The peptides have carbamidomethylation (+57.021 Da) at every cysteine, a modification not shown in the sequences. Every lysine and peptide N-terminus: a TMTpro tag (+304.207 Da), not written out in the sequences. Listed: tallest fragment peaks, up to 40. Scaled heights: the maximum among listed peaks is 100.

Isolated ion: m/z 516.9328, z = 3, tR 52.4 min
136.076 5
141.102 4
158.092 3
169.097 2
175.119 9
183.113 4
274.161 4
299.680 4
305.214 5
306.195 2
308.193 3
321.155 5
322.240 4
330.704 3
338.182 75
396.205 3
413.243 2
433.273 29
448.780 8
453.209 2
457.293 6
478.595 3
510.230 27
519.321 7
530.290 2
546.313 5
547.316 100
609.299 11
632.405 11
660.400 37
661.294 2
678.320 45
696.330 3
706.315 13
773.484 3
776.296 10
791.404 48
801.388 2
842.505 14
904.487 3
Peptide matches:
  QNLLS[+79.9663]VGDYR | 90%
Modified residues: phosphorylation on S5
Molecular formula: C58[13C]7H107N16[15N]2O23P
Error: +6.2 ppm
From protein: SWI/SNF-related matrix-associated actin-dependent regulator of chromatin subfamily A member 5 (SMARCA5, O60264)
Protein positions: 133-142
Organism: Homo sapiens
Fragment matches: 136.076 -> immonium Y, 158.092 -> y1-NH3, 175.119 -> y1, 305.214 -> intact tag, 321.155 -> y2-NH3, 338.182 -> y2, 396.205 -> y7-H3PO4++, 433.273 -> b1, 453.209 -> y3, 510.230 -> y4, 519.321 -> a2, 530.290 -> b2-NH3, 547.316 -> b2, 609.299 -> y5, 632.405 -> a3, 660.400 -> b3, 678.320 -> y6-H3PO4, 773.484 -> b4, 776.296 -> y6, 791.404 -> y7-H3PO4, 842.505 -> b5-H3PO4, 904.487 -> y8-H3PO4

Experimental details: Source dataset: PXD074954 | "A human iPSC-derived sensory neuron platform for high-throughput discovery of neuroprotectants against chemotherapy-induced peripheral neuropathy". The analysed material came from Homo sapiens. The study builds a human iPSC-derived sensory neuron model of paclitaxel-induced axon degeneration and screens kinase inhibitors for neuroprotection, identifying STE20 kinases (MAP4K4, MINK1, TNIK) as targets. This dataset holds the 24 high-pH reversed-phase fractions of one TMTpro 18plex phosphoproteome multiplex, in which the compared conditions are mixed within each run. Conditions of this sample: run type: fraction series; extract: Fe-NTA phosphopeptide enrichment; fraction: 20. Protease used: trypsin. MS instrument: Orbitrap Ascend | fragmentation: HCD.